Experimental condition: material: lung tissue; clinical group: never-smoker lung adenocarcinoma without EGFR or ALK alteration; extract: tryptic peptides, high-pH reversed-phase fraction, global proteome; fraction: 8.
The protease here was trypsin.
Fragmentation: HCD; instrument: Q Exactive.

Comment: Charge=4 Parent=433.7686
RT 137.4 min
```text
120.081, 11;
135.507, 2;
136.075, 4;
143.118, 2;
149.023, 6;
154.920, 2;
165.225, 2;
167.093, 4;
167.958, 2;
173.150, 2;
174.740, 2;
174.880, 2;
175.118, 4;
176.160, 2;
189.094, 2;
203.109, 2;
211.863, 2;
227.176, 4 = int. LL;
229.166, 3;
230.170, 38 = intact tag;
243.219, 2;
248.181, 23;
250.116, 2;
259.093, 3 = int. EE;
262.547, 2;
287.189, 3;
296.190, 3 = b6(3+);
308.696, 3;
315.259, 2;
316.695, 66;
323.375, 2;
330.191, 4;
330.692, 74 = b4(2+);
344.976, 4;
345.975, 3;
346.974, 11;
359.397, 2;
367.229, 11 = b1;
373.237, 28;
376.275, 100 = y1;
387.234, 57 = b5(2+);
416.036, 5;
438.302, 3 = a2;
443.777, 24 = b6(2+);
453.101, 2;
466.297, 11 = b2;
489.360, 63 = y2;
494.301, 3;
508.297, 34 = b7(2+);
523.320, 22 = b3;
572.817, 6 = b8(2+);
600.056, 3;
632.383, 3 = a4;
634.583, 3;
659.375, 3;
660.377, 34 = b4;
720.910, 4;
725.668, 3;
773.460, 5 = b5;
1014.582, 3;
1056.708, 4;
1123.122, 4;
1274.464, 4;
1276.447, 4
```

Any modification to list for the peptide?
Yes, the peptide bears a TMT 6/10/11-plex tag on the N-terminus and a TMT 6/10/11-plex tag on K11.

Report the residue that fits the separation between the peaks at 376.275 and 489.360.
The gap is 113.085, which matches leucine or isoleucine (L/I), residue mass 113.084.

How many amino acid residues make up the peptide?
11 residues.

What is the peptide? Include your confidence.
{"(tmt)-HVGHLLEEVLK(tmt)": 0.99}

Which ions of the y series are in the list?
y1 and y2.